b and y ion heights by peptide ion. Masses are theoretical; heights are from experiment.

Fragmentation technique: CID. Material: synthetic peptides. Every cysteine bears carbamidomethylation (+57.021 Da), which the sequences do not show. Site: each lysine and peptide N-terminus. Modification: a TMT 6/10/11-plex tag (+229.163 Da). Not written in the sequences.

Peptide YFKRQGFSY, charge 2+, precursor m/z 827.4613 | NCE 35
393.234 | 22% "b1"
416.182 | 1% "y3"
527.334 | 29% "b4 2+"
540.302 | 9% "b2"
557.814 | 4% "y7 2+"
591.363 | 12% "b5 2+"
601.262 | 1% "y5"
619.874 | 25% "b6 2+"
631.348 | 16% "y8 2+"
693.408 | 68% "b7 2+"
736.924 | 100% "b8 2+"
757.363 | 18% "y6"
897.560 | 12% "b3"
1053.661 | 9% "b4"
1114.621 | 14% "y7"
1261.689 | 35% "y8"

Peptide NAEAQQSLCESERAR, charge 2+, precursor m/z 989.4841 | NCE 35
344.213 | 25% "b1"
402.257 | 17% "y3"
415.250 | 23% "b2"
531.300 | 4% "y4"
544.293 | 89% "b3"
615.330 | 32% "b4"
618.332 | 34% "y5"
717.841 | 57% "y12 2+"
743.389 | 43% "b5"
747.374 | 8% "y6"
782.363 | 9% "y13 2+"
817.881 | 23% "y14 2+"
866.910 | 42% "b13 2+"
871.447 | 49% "b6"
902.428 | 100% "b14 2+"
907.405 | 8% "y7"
958.479 | 49% "b7"
1020.489 | 6% "y8"
1071.563 | 28% "b8"
1107.521 | 13% "y9"
1231.594 | 17% "b9"
1235.580 | 6% "y10"
1360.636 | 47% "b10"
1363.638 | 4% "y11"
1434.675 | 28% "y12"
1447.668 | 6% "b11"
1563.718 | 2% "y13"
1576.711 | 26% "b12"
1634.755 | 4% "y14"
1732.812 | 11% "b13"
1803.849 | 23% "b14"

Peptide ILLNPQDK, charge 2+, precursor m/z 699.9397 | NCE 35
343.254 | 37% "b1"
358.711 | 3% "y4 2+"
376.276 | 83% "y1"
456.338 | 48% "b2"
491.303 | 13% "y2"
569.422 | 61% "b3"
619.361 | 3% "y3"
683.465 | 97% "b4"
716.414 | 100% "y4"
780.518 | 2% "b5"
830.457 | 63% "y5"
908.577 | 6% "b6"
943.541 | 38% "y6"
1023.604 | 73% "b7"
1056.625 | 50% "y7"

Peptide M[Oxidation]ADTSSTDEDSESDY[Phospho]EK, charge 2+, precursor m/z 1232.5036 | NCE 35
376.276 | 3% "y1"
377.206 | 3% "b1"
505.318 | 2% "y2"
563.270 | 10% "b3"
748.348 | 15% "y3"
751.349 | 2% "b5"
838.381 | 2% "b6"
857.333 | 2% "y12 2+"
863.375 | 2% "y4"
939.429 | 2% "b7"
950.407 | 8% "y5"
951.372 | 3% "y14 2+"
1044.404 | 2% "y16 2+"
1054.456 | 14% "b8"
1079.450 | 1% "y6"
1166.482 | 33% "y7"
1183.499 | 100% "b9"
1281.509 | 7% "y8"
1298.526 | 17% "b10"
1410.551 | 7% "y9"
1514.600 | 3% "b12"
1525.578 | 2% "y10"
1626.626 | 2% "y11"
1713.658 | 2% "y12"
1716.659 | 7% "b14"
1800.690 | 2% "y13"
1901.737 | 11% "y14"

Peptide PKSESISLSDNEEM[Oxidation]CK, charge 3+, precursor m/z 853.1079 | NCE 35
376.276 | 31% "y1"
386.260 | 8% "b3 2+"
450.781 | 23% "b4 2+"
494.297 | 23% "b5 2+"
536.306 | 46% "y2"
550.839 | 38% "b6 2+"
585.752 | 23% "y7 2+"
594.355 | 69% "b7 2+"
629.268 | 8% "y8 2+"
650.897 | 62% "b8 2+"
683.342 | 31% "y3"
684.481 | 15% "b2"
685.810 | 15% "y9 2+"
694.414 | 31% "b9 2+"
729.326 | 15% "y10 2+"
751.927 | 100% "b10 2+"
771.513 | 15% "b3"
785.868 | 15% "y11 2+"
808.948 | 46% "b11 2+"
812.384 | 62% "y4"
829.384 | 23% "y12 2+"
873.470 | 31% "b12 2+"
900.555 | 8% "b4"
937.991 | 38% "b13 2+"
941.427 | 15% "y5"
1011.509 | 15% "b14 2+"
1055.470 | 38% "y6"
1091.524 | 23% "b15 2+"
1100.672 | 23% "b6"
1170.497 | 15% "y7"
1187.704 | 8% "b7"
1257.529 | 23% "y8"
1300.788 | 8% "b8"
1457.645 | 15% "y10"

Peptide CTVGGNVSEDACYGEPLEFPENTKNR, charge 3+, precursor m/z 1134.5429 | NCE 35
390.201 | 4% "b1"
431.259 | 14% "y5 2+"
491.249 | 11% "b2"
544.307 | 14% "y7 2+"
590.317 | 14% "b3"
617.841 | 36% "y8 2+"
646.420 | 4% "y3"
647.338 | 7% "b4"
682.362 | 7% "y9 2+"
704.360 | 4% "b5"
738.904 | 4% "y10 2+"
747.467 | 4% "y4"
787.430 | 89% "y11 2+"
818.403 | 14% "b6"
851.952 | 7% "y12 2+"
861.510 | 7% "y5"
880.462 | 11% "y13 2+"
917.471 | 32% "b7"
961.994 | 18% "y14 2+"
990.553 | 11% "y6"
1004.503 | 14% "b8"
1042.009 | 11% "y15 2+"
1077.528 | 100% "y16 2+"
1087.606 | 61% "y7"
1199.563 | 4% "y18 2+"
1234.674 | 39% "y8"
1243.079 | 11% "y19 2+"
1248.573 | 57% "b10"
1292.613 | 7% "y20 2+"
1319.610 | 18% "b11"
1349.634 | 7% "y21 2+"
1363.717 | 11% "y9"
1378.145 | 7% "y22 2+"
1406.656 | 25% "y23 2+"
1456.190 | 11% "y24 2+"
1479.641 | 11% "b12"
1506.714 | 11% "y25 2+"
1557.233 | 11% "b24 2+"
1573.854 | 39% "y11"
1614.255 | 25% "b25 2+"
1642.704 | 11% "b13"
1699.725 | 7% "b14"
1759.918 | 11% "y13"
1828.768 | 32% "b15"
1922.981 | 4% "y14"

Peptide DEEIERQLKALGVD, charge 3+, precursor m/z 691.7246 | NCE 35
345.197 | 13% "b1"
474.256 | 10% "y5"
501.259 | 9% "b6 2+"
565.288 | 4% "b7 2+"
603.282 | 24% "b3"
614.882 | 100% "y9 2+"
621.830 | 4% "b8 2+"
679.404 | 5% "y10 2+"
716.366 | 15% "b4"
735.946 | 32% "y11 2+"
800.459 | 21% "b9 2+"
831.514 | 6% "y6"
835.978 | 4% "b10 2+"
845.409 | 22% "b5"
864.988 | 31% "y13 2+"
892.520 | 15% "b11 2+"
921.030 | 14% "b12 2+"
944.598 | 3% "y7"
1072.656 | 4% "y8"
1242.653 | 1% "b8"